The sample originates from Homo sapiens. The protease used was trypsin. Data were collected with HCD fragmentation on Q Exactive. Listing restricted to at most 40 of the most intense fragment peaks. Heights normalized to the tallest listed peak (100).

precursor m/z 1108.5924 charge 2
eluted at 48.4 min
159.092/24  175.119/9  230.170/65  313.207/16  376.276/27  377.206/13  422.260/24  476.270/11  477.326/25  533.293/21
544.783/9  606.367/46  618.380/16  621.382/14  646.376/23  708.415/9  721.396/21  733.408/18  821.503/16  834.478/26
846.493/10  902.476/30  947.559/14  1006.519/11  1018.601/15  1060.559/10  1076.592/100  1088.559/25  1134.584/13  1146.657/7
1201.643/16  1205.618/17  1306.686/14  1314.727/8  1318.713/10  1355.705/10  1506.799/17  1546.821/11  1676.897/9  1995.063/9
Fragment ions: cleaved tag = 230.170 | y1 = 376.276 | b1 = 377.206 | b2-CH4SO = 476.270 | y2 = 477.326 | b3-CH4SO = 533.293 | y3 = 606.367 | b4-CH4SO = 646.376 | y4 = 721.396 | b5-CH4SO = 733.408 | y5 = 834.478 | b6-CH4SO = 846.493 | y6 = 947.559 | b7-CH4SO = 1006.519 | y7 = 1018.601 | p-CH4SO++ = 1076.592 | b8-CH4SO = 1134.584 | y8 = 1146.657 | b9-CH4SO = 1205.618 | y9 = 1306.686 | y11 = 1506.799 | b12-CH4SO = 1546.821 | y13 = 1676.897
Top hit: [TMT6plex]-M[Oxidation]YGISLC[Carbamidomethyl]QAILDETK[TMT6plex] - firm, 99%
Molecular formula: C91[13C]8H164N20[15N]2O30S2 | Precursor error: +3.1 ppm | Intensity explained: 68% | Protein match: Annexin A1 (ANXA1, P04083) | Residues: 318-332